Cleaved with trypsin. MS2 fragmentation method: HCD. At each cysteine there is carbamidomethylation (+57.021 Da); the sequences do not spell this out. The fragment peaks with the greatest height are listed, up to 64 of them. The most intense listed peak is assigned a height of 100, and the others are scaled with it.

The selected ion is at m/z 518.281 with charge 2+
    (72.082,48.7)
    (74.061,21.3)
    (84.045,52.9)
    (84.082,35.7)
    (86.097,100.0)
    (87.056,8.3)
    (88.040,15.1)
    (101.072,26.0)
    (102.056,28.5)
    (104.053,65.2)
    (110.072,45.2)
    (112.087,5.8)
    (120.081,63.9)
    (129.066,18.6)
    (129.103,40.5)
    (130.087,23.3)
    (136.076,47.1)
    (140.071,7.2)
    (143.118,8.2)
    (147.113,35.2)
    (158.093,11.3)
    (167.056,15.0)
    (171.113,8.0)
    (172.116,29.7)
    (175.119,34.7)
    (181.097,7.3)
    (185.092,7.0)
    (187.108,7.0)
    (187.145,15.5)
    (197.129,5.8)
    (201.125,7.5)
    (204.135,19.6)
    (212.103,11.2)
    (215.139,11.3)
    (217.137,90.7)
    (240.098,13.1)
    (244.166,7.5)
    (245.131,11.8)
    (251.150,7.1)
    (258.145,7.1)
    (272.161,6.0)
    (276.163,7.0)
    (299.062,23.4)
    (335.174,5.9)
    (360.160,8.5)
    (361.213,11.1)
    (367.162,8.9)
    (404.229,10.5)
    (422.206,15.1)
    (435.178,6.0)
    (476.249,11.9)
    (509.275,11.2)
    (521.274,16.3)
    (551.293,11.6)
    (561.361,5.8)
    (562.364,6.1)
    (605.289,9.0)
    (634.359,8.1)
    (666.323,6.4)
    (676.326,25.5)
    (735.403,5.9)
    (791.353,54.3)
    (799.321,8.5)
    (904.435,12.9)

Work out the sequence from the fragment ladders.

The precursor at m/z 518.281, charge 2+, has a neutral mass of 1034.547 Da.

From a start of water plus a proton (19.018), the y ions read from the C-terminal end:
y1 147.113: +128.095 = K
y2 204.135: +57.022 = G
y3 335.174: +131.039 = M
y4 422.206: +87.032 = S
y5 521.274: +99.068 = V
y6 634.359: +113.085 = L/I
y7 735.403: +101.044 = T
The whole peptide (MH+) lies 300.15 above the last y ion, matching a gap that this step does not resolve

Reading, N- to C-terminus: <300.15>TLVSMGK (unresolved stretches are given as masses). L is written for L/I.

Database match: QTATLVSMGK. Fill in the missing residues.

QTA accounts for the 300.15 gap (calc. 300.143).
Whole peptide: calculated 1034.543 Da, measured 1034.547.

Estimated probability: 99%
Explained peaks: 147.113 is y1, 204.135 is y2, 335.174 is y3, 422.206 is y4, 521.274 is y5, 634.359 is y6, 735.403 is y7, 129.103 is y1-H2O, 130.087 is y1-NH3, 187.108 is y2-NH3, 212.103 is b2-H2O, 101.072 is a1, 509.275 is precursor-H2O++, 72.082 is immonium V, 74.061 is immonium T, 84.045 is immonium Q-NH3, 84.082 is immonium K-NH3, 86.097 is immonium L/I, 104.053 is immonium M